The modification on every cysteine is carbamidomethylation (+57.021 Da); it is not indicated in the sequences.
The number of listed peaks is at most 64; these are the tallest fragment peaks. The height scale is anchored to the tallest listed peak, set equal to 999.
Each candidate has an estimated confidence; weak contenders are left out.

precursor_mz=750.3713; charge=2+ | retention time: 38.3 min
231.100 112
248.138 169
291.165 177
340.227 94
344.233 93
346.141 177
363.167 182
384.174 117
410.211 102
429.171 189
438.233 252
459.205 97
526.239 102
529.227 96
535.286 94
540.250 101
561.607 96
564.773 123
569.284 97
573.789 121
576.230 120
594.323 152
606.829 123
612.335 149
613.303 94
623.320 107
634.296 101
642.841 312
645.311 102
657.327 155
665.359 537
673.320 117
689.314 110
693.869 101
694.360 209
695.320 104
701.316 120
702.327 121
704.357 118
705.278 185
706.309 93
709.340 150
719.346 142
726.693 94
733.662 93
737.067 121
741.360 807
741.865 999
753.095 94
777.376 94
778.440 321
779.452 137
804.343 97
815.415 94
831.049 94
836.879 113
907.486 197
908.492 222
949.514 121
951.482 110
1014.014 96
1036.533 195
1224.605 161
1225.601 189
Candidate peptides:
1. QFSTEEINIFSGK | 99%
PTMs: none
Elemental formula: C67H102N16O23
Monoisotopic mass: 1498.7304 Da
Mass error: -1.6 ppm
Backbone bonds with an ion: 8 of 12
Identified fragments: 291.165 -> y(3) | 438.233 -> y(4) | 665.359 -> y(6) | 778.440 -> y(7) | 907.486 -> y(8) | 1036.533 -> y(9) | 1224.605 -> y(11) | 363.167 -> b(3) | 346.141 -> b(3)-17 | 576.230 -> b(5)-17 | 248.138 -> a(2) | 741.360 -> parent-18^2+ | 741.865 -> parent-18^2+ isotope | 908.492 -> y(8) isotope | 1225.601 -> y(11) isotope

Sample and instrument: Sample from Flavobacterium sp. F52. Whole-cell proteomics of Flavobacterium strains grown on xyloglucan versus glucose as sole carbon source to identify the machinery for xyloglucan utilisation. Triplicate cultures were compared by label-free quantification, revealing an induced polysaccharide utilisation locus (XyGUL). The sample: strain: DSM2064 (UW101); material: whole cells; medium: minimal A medium with glucose. Digestion of the proteins employed trypsin. Spectrometer: Orbitrap Fusion.